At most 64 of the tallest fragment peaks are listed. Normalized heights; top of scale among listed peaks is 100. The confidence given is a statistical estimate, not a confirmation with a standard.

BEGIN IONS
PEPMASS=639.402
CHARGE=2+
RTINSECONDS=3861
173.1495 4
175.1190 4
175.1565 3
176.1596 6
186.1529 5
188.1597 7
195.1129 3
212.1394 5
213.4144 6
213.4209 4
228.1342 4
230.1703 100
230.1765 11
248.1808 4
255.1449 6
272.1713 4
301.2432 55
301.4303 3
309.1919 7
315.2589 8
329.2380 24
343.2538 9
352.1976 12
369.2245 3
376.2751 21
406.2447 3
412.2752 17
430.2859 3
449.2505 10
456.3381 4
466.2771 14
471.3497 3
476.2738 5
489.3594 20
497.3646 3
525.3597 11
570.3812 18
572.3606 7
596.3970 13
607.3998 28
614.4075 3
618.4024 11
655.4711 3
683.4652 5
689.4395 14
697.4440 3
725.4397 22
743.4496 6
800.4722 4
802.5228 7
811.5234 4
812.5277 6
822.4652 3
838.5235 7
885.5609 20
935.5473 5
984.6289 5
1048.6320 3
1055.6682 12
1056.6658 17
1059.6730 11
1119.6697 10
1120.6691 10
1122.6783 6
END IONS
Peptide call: [+229.1629]-VM[+15.9949]LAELK[+229.1629] [95%]
PTMs: a TMT 6/10/11-plex tag on the N-terminus, oxidation on M2 and a TMT 6/10/11-plex tag on K7
Molecular formula: C52[13C]8H106N10[15N]2O15S
Monoisotopic mass: 1276.7830 Da
Share of listed intensity explained: 58%
Bonds covered: 6 of 6
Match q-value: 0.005
Protein match: Protein kinase C epsilon type (Prkce, P16054)
Organism: Mus musculus
Fragment annotation:
y1 376.2751
y2 489.3594
y3 618.4024
y4 689.4395
y5 802.5228
b1 329.2380
b2 476.2738
y2-18 471.3497
y6-64 885.5609
y6-18^2 466.2771
b2-64 412.2752
b3-64 525.3597
b4-64 596.3970
b5-64 725.4397
b6-64 838.5235
a1 301.2432
precursor-64^2 607.3998
intact tag 230.1703
Another precursor seems to contribute: [+229.1629]-LLNIQPPPR, 2+, precursor 638.90. Ions: y1 175.1190, y2 272.1713, y3 369.2245, b2 456.3381, b3 570.3812, b4 683.4652, b5 811.5234

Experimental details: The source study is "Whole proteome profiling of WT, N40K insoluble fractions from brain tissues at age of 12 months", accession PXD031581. This sample is of Mus musculus origin. Conditions of this sample: run type: fraction series; material: hippocampus; time: 12 months of age; extract: RIPA-insoluble fraction (8 M urea, 2% SDS); tmt mix: wild type and N40K transgenic; fraction: 29. Enzyme: trypsin. The spectra come from Q Exactive HF, and fragmentation was by HCD.